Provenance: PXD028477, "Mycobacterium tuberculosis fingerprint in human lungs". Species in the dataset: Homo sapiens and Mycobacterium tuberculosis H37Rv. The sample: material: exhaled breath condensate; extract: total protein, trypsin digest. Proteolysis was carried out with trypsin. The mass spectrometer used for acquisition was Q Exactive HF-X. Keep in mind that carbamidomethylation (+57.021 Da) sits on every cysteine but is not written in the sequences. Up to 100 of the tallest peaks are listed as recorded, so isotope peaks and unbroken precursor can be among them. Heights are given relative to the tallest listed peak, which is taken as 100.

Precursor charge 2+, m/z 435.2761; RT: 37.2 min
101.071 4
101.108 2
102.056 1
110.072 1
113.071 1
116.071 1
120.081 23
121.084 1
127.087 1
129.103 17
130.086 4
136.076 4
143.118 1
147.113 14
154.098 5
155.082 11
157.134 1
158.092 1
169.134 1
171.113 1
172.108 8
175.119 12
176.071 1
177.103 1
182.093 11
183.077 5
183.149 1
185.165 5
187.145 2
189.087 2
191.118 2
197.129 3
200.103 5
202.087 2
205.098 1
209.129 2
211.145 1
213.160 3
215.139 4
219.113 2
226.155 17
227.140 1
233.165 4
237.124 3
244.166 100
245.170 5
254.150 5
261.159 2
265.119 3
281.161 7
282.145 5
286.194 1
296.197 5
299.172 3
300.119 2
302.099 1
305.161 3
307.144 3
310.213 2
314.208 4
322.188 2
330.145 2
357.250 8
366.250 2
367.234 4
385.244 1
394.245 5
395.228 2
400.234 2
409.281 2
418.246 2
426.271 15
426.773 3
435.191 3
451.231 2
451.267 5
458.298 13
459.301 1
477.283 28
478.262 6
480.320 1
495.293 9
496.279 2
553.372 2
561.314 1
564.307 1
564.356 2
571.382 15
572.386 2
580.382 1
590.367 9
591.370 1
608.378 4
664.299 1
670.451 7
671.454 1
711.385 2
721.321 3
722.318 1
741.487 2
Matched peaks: 147.113 -> y1 | 244.166 -> y2 | 357.250 -> y3 | 458.298 -> y4 | 571.382 -> y5 | 286.194 -> y5²⁺ | 670.451 -> y6 | 741.487 -> y7 | 200.103 -> b2 | 299.172 -> b3 | 129.103 -> y1-H2O | 130.086 -> y1-NH3 | 226.155 -> y2-H2O | 227.140 -> y2-NH3 | 553.372 -> y5-H2O | 182.093 -> b2-H2O | 183.077 -> b2-NH3 | 281.161 -> b3-H2O | 282.145 -> b3-NH3 | 394.245 -> b4-H2O | 395.228 -> b4-NH3 | 495.293 -> b5-H2O | 496.279 -> b5-NH3 | 608.378 -> b6-H2O | 101.071 -> a1 | 172.108 -> a2 | 426.271 -> parent-H2O²⁺ | 143.118 -> internal-AV-CO | 171.113 -> internal-AV | 183.149 -> internal-IP-CO | 185.165 -> internal-VL-CO | 187.145 -> internal-LT-CO | 197.129 -> internal-LT-H2O | 211.145 -> internal-IP | 213.160 -> internal-VL | 215.139 -> internal-LT | 296.197 -> internal-VLT-H2O | 314.208 -> internal-VLT | 385.244 -> internal-AVLT | 101.108 -> K immonium | 245.170 -> y2 M+1 | 426.773 -> parent-H2O²⁺ M+1 | 459.301 -> y4 M+1 | 572.386 -> y5 M+1 | 671.454 -> y6 M+1
Potential peptides: {"QAVLTIPK": "99%"}
Modified residues: none; Error: -0.6 ppm; Matched intensity: 64%; Bond coverage: 7 of 7; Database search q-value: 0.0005; Protein match: Pigment epithelium-derived factor (SERPINF1, Q95121); Species: Bos taurus; Neutral mass: 868.538 Da; Stretches of unproven order: none